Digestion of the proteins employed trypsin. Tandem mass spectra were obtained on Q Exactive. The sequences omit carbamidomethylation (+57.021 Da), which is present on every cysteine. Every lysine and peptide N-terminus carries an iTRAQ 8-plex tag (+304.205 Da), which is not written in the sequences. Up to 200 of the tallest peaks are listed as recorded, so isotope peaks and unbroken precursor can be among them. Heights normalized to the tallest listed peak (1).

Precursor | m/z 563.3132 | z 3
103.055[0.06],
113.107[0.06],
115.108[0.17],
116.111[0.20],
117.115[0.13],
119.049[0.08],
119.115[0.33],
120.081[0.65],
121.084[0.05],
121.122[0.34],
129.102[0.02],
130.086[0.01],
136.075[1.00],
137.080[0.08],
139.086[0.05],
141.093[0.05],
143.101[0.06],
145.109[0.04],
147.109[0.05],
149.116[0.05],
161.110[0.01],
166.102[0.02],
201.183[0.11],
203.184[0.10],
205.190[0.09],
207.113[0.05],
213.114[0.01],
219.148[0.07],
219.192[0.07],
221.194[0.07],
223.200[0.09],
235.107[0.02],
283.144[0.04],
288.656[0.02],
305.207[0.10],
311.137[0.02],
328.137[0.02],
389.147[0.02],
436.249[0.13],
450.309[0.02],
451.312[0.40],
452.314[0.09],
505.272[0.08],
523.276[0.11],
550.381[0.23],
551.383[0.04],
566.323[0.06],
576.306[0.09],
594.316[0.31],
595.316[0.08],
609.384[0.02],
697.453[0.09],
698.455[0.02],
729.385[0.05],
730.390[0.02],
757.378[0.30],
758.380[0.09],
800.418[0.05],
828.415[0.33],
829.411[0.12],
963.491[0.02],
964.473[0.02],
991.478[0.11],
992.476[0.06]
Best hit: MSAYAYFVK
How sure: almost certain
Competing matches: -
PTMs: only the fixed ones
Elemental formula: C66[13C]14H122N16[15N]2O19S
Calculated mass: 1686.9265 Da
Error: -5.1 ppm
Share of listed intensity explained: 71%
Bond coverage: 8 of 8
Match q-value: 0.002
Neutral mass: 1686.918 Da
Peak assignments: reporter ion at 113.107, reporter ion at 115.108, reporter ion at 116.111, reporter ion at 117.115, reporter ion at 119.115, reporter ion at 121.122, imm Y at 136.075, imm Y iso1 at 137.080, internal AY-CO at 207.113, internal AY at 235.107, internal YF-CO at 283.144, internal YF at 311.137, b1 at 436.249, y1 at 451.312, y1 iso1 at 452.314, b2-H2O at 505.272, b2 at 523.276, y2 at 550.381, y2 iso1 at 551.383, a3 at 566.323, b3-H2O at 576.306, b3 at 594.316, b3 iso1 at 595.316, y3 at 697.453, y3 iso1 at 698.455, a4 at 729.385, a4 iso1 at 730.390, b4 at 757.378, b4 iso1 at 758.380, a5 at 800.418, b5 at 828.415, b6 at 991.478, b6 iso1 at 992.476